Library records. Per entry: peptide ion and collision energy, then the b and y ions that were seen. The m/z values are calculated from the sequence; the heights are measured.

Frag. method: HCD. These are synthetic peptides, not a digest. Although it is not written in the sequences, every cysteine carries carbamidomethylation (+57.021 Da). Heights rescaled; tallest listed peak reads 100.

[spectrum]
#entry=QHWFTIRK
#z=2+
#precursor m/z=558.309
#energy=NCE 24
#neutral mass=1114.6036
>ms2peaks
mz 147.113 abund 9 "y1"
mz 266.125 abund 22 "b2"
mz 303.214 abund 4 "y2"
mz 425.750 abund 4 "y6++"
mz 452.204 abund 13 "b3"
mz 485.256 abund 35 "b7++"
mz 494.280 abund 22 "y7++"
mz 517.346 abund 22 "y4"
mz 664.414 abund 39 "y5"
mz 850.493 abund 100 "y6"

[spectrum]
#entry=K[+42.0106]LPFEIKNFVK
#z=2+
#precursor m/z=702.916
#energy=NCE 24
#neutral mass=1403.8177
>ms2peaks
mz 147.113 abund 4 "y1"
mz 246.181 abund 2 "y2"
mz 284.197 abund 36 "b2"
mz 507.293 abund 3 "y4"
mz 528.318 abund 1 "b4"
mz 561.321 abund 100 "y9++"
mz 580.329 abund 2 "b9++"
mz 617.863 abund 5 "y10++"
mz 629.863 abund 2 "b10++"
mz 635.388 abund 3 "y5"
mz 657.361 abund 2 "b5"
mz 748.472 abund 4 "y6"
mz 770.445 abund 3 "b6"
mz 877.514 abund 4 "y7"
mz 1024.583 abund 2 "y8"
mz 1121.635 abund 90 "y9"
mz 1159.651 abund 2 "b9"
mz 1258.719 abund 5 "b10"

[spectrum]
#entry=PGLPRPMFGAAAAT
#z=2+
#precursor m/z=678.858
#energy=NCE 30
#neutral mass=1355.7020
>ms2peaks
mz 120.066 abund 15 "y1"
mz 155.081 abund 14 "b2"
mz 191.103 abund 14 "y2"
mz 268.166 abund 15 "b3"
mz 375.210 abund 2 "b7++"
mz 448.744 abund 3 "b8++"
mz 477.255 abund 11 "b9++"
mz 512.773 abund 56 "b10++"
mz 521.319 abund 3 "b5"
mz 548.292 abund 100 "b11++"
mz 583.811 abund 32 "b12++"
mz 619.329 abund 8 "b13++"
mz 749.413 abund 6 "b7"
mz 896.481 abund 7 "b8"
mz 953.503 abund 8 "b9"
mz 1024.540 abund 22 "b10"
mz 1089.551 abund 8 "y11"
mz 1095.577 abund 21 "b11"
mz 1166.614 abund 22 "b12"
mz 1237.651 abund 4 "b13"
mz 1259.656 abund 2 "y13"

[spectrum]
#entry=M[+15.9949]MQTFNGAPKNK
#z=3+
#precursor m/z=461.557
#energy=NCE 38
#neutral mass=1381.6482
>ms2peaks
mz 147.113 abund 20 "y1"
mz 243.655 abund 18 "y4++"
mz 261.156 abund 68 "y2"
mz 279.083 abund 25 "b2"
mz 279.174 abund 2 "y5++"
mz 307.685 abund 3 "y6++"
mz 364.706 abund 3 "y7++"
mz 389.251 abund 17 "y3"
mz 407.142 abund 11 "b3"
mz 438.240 abund 1 "y8++"
mz 486.303 abund 100 "y4"
mz 508.189 abund 22 "b4"
mz 557.341 abund 8 "y5"
mz 561.757 abund 1 "b10++"
mz 614.362 abund 21 "y6"
mz 655.258 abund 3 "b5"
mz 728.405 abund 13 "y7"
mz 826.322 abund 2 "b7"
mz 875.473 abund 5 "y8"
mz 976.521 abund 4 "y9"

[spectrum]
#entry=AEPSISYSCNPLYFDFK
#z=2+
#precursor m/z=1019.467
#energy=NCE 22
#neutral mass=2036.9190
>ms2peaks
mz 147.113 abund 2 "y1"
mz 201.087 abund 2 "b2"
mz 294.181 abund 6 "y2"
mz 298.140 abund 1 "b3"
mz 385.172 abund 2 "b4"
mz 409.208 abund 8 "y3"
mz 498.256 abund 6 "b5"
mz 556.277 abund 14 "y4"
mz 585.288 abund 5 "b6"
mz 719.340 abund 7 "y5"
mz 748.351 abund 4 "b7"
mz 827.385 abund 1 "y13++"
mz 835.383 abund 2 "b8"
mz 919.427 abund 100 "y15++"
mz 929.477 abund 8 "y7"
mz 995.414 abund 1 "b9"
mz 1043.520 abund 4 "y8"
mz 1109.457 abund 3 "b10"
mz 1203.550 abund 5 "y9"
mz 1290.582 abund 11 "y10"
mz 1319.594 abund 2 "b12"
mz 1453.646 abund 7 "y11"
mz 1482.657 abund 4 "b13"
mz 1540.678 abund 18 "y12"
mz 1629.725 abund 1 "b14"
mz 1653.762 abund 2 "y13"